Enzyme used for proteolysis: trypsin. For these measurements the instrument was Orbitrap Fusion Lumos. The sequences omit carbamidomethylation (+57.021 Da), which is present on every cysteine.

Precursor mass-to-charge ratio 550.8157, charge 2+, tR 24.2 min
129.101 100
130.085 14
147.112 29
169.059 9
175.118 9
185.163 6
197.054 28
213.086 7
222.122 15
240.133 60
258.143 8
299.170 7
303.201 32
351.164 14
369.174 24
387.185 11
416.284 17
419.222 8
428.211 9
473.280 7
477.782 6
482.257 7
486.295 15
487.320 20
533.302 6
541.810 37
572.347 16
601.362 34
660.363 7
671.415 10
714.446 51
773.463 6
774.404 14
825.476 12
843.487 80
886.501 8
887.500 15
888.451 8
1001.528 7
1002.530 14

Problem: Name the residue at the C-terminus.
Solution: K, lysine.

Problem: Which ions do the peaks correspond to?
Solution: y1 +K at 147.112, y3 +GV at 303.201, y4 +L at 416.284, y5 +A at 487.320, y6 +N at 601.362, y7 +L at 714.446, y8 +E at 843.487, y9 2+ +K at 486.295, b2 +EK at 258.143, b3 +E at 387.185, y1-H2O at 129.101, y1-NH3 at 130.085, y8-H2O at 825.476, y9-NH3 2+ at 477.782, b2-H2O at 240.133, b3-H2O at 369.174, b4-H2O at 482.257, b8-H2O 2+ at 419.222, p-H2O 2+ at 541.810, internal LNA at 299.170, internal ELNA at 428.211

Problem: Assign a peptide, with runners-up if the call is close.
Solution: EKELNALGVK, 0.99

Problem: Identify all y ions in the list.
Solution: y1, y3, y4, y5, y6, y7, y8 and y9.